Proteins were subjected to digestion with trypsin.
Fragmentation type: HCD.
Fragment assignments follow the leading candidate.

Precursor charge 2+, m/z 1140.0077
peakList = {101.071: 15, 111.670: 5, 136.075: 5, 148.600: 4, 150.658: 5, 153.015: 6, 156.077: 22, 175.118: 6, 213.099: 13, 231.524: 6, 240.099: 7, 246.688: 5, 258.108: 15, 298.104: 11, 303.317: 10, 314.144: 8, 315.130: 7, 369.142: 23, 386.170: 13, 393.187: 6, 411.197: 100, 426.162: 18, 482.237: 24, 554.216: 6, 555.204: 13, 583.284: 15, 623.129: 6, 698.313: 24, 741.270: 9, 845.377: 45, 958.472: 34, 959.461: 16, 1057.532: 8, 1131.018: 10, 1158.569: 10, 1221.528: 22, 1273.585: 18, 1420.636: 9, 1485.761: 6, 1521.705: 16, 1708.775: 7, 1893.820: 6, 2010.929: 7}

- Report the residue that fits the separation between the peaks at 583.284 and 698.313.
  That is a gap of 115.029, so it matches aspartate (D) (residue mass 115.027).

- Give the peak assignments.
  101.071 (a1); 156.077 (y1); 213.099 (y2); 240.099 (b2-H2O); 258.108 (b2); 314.144 (y3); 315.130 (int(EQG)); 369.142 (b3-NH3); 386.170 (b3); 393.187 (y4-H2O); 411.197 (y4); 426.162 (b4-NH3); 482.237 (y5); 554.216 (b5-H2O); 555.204 (b5-NH3); 583.284 (y6); 698.313 (y7); 741.270 (b7-NH3); 845.377 (y8); 958.472 (y9); 1057.532 (y10); 1131.018 (precursor-H2O(2+)); 1158.569 (y11); 1273.585 (y12); 1521.705 (y14); 1893.820 (y18)

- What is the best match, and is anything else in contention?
  QEQGEGETFDTVIFDTAPTGH (0.99)

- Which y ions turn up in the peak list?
  y1, y2, y3, y4, y5, y6, y7, y8, y9, y10, y11, y12, y14 and y18.

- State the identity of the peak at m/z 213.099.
  m/z 213.099 is due to y2, that is, the last 2 residues (GH), charge 1+.

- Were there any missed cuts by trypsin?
  No, none.

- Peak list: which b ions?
  b2 and b3.